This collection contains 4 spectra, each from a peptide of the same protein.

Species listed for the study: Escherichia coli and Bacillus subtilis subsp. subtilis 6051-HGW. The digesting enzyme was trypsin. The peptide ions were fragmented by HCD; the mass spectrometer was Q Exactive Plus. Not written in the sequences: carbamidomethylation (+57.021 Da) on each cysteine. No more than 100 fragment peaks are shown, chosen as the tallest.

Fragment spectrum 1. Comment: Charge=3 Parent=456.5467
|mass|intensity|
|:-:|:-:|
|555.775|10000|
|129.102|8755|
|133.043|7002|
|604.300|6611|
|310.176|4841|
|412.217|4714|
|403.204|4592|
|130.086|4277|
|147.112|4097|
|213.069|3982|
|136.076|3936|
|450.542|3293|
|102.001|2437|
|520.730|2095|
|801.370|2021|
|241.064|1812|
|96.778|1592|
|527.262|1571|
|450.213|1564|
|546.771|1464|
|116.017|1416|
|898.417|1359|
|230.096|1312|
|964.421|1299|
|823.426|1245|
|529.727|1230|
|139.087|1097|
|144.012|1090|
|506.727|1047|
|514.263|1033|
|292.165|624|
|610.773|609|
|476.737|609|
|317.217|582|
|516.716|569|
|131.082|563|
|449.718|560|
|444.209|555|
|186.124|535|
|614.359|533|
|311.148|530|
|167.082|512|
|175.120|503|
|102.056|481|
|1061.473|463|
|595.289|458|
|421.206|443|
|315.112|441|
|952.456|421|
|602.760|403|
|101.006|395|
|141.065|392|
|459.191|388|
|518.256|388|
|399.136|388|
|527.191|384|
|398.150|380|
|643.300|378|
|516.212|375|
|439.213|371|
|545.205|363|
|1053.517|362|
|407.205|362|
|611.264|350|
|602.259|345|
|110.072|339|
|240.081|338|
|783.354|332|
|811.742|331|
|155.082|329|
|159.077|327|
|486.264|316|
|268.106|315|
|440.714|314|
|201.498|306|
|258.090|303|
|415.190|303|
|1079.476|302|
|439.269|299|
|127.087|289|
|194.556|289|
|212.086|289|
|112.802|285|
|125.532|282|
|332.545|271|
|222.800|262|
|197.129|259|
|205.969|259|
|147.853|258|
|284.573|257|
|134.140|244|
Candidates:
* CPGTEVREEYK - confident, 99%
Peak labels: 102.06 immonium E, 127.09 int. PG-CO, 129.10 y1-H2O+, 130.09 y1-NH3+, 131.08 int. GT-CO, 133.04 a1+, 136.08 immonium Y, 141.07 int. GT-H2O, 147.11 y1+, 155.08 int. PG, 159.08 int. GT, 230.10 a2+, 240.08 b2-H2O+, 258.09 b2+, 292.17 y2-H2O+, 310.18 y2+, 315.11 b3+, 398.15 b4-H2O+, 403.20 y10+++, 412.22 y6++, 415.19 int. REE, 421.21 y3-H2O+, 439.21 y3+, 450.54 prec-H2O+++, 476.74 y7++, 486.26 int. TEVR, 514.26 int. EVRE, 518.26 y8-H2O++, 520.73 b9-H2O++, 527.19 b5-H2O+, 527.26 y8++, 529.73 b9++, 545.21 b5+, 546.77 y9-H2O++, 555.78 y9++, 595.29 y10-H2O++, 602.26 b10-H2O++, 602.76 b10-NH3++, 604.30 y10++, 611.26 b10++, 783.35 b7-NH3+, 823.43 y6+, 952.46 y7+, 1053.52 y8+

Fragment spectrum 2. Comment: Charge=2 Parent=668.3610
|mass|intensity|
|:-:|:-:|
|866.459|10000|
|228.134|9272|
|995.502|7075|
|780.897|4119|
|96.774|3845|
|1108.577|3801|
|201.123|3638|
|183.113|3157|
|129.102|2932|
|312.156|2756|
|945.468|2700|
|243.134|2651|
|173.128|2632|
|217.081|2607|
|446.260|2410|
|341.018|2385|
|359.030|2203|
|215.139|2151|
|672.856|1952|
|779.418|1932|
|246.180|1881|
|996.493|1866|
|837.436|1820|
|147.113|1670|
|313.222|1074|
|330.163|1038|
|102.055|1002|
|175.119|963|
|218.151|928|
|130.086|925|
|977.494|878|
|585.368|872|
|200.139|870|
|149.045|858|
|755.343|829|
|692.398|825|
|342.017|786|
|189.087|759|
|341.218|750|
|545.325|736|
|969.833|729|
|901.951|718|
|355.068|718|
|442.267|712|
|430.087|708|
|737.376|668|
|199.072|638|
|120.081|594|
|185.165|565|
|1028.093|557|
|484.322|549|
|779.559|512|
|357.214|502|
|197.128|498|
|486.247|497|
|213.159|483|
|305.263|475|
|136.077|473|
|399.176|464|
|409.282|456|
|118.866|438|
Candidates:
* AGVLESSFVAEVK - confident, 99%
Peak labels: 102.06 immonium E, 120.08 immonium F, 129.10 y1-H2O+, 130.09 y1-NH3+, 147.11 y1+, 185.17 int. VL-CO, 189.09 int. ES-CO, 199.07 int. ES-H2O, 200.14 a3+, 213.16 int. VL, 215.14 int. LE-CO, 217.08 int. ES, 228.13 b3+, 243.13 int. LE, 246.18 y2+, 312.16 int. LES-H2O, 313.22 a4+, 330.16 int. LES, 341.22 b4+, 357.21 y3-H2O+, 446.26 y4+, 545.33 y5+, 692.40 y6+, 779.42 y7+, 866.46 y8+, 977.49 y9-H2O+, 995.50 y9+, 1108.58 y10+

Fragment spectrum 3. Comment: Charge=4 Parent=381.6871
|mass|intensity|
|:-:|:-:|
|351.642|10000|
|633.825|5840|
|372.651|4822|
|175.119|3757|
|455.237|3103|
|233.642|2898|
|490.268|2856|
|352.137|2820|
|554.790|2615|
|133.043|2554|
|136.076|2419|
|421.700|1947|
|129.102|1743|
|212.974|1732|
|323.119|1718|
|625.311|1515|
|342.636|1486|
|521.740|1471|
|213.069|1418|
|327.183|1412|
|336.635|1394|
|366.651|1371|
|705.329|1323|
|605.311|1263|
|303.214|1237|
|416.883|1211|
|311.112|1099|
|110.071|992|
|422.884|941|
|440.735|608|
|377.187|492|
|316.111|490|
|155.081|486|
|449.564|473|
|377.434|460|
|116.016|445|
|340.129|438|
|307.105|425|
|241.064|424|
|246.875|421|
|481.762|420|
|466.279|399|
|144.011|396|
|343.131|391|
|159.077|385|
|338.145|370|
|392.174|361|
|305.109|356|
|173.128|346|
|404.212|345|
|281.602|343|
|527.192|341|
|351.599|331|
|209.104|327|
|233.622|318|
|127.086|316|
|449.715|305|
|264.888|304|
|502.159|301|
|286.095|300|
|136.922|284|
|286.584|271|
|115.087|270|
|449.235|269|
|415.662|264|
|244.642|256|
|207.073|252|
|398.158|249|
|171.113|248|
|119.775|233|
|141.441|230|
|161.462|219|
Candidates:
* CPGTEVREEYKR - confident, 99%
Peak labels: 127.09 int. PG-CO, 133.04 a1+, 136.08 immonium Y, 155.08 int. PG, 159.08 int. GT, 175.12 y1+, 233.64 y3++, 303.21 y2+, 327.18 y7+++, 377.19 prec-H2O++++, 377.43 prec-NH3++++, 392.17 b7-NH3++, 422.88 y10+++, 440.74 y6++, 455.24 y11+++, 466.28 y3+, 490.27 y7++, 527.19 b5-H2O+, 554.79 y8++, 605.31 y9++, 625.31 y10-NH3++, 633.83 y10++

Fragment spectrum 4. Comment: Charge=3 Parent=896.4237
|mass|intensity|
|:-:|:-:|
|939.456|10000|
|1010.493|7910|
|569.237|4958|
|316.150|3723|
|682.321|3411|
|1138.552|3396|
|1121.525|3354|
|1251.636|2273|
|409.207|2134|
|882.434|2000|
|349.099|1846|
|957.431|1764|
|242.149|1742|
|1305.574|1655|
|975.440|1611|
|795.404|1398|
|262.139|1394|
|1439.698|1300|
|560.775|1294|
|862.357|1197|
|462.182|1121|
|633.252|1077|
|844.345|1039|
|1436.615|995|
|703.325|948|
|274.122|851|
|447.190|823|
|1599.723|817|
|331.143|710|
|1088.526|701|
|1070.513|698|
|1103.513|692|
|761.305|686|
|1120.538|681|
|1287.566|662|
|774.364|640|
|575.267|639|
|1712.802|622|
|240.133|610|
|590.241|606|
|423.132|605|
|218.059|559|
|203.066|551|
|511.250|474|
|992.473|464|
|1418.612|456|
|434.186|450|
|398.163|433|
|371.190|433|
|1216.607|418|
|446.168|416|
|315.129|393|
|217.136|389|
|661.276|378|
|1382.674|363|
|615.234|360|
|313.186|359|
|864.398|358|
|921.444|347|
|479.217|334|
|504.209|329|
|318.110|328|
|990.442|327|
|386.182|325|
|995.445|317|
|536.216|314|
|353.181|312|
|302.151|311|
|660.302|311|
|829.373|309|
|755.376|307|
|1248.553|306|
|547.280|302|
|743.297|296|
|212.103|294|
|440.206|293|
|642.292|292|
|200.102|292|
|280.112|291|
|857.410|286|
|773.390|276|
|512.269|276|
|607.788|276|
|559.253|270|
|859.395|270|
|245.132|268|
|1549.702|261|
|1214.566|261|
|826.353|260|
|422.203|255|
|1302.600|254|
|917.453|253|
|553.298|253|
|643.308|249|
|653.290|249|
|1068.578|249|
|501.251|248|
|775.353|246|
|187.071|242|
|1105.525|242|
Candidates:
* SDLMGEQTILCGMLQAGSLLCFDK - confident, 99%
Peak labels: 187.07 int. GE, 200.10 int. QA, 203.07 b2+, 217.14 int. LM-CO, 218.06 int. CG, 242.15 int. LQ, 245.13 int. LM, 262.14 y2+, 274.12 int. LC, 302.15 int. LMG, 313.19 int. LQA, 315.13 int. GEQ, 316.15 b3+, 318.11 int. MGE, 331.14 int. LCG, 349.10 int. CGM, 409.21 y3+, 423.13 int. CFD, 446.17 int. MGEQ, 447.19 b4+, 462.18 int. LCGM, 504.21 b5+, 536.22 int. LCFD, 560.78 y10-H2O++, 569.24 y4+, 633.25 b6+, 682.32 y5+, 743.30 b7-H2O+, 761.31 b7+, 795.40 y6+, 844.35 b8-H2O+, 862.36 b8+, 882.43 y7+, 921.44 y8-H2O+, 939.46 y8+, 957.43 b9-H2O+, 975.44 b9+, 1010.49 y9+, 1070.51 b10-H2O+, 1088.53 b10+, 1120.54 y10-H2O+, 1121.53 y10-NH3+, 1138.55 y10+, 1248.55 b11+, 1251.64 y11+, 1287.57 b12-H2O+, 1305.57 b12+, 1382.67 y12+, 1418.61 b13-H2O+, 1436.62 b13+, 1439.70 y13+, 1549.70 b14+, 1599.72 y14+, 1712.80 y15+

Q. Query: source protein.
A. Ketol-acid reductoisomerase (NADP(+)) (ilvC, P58256, Escherichia coli).

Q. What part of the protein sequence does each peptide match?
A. CPGTEVREEYK (156-166), CPGTEVREEYKR (156-167), AGVLESSFVAEVK (203-215), SDLMGEQTILCGMLQAGSLLCFDK (216-239).

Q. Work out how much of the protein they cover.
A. 49 of 491 residues, which is 10%.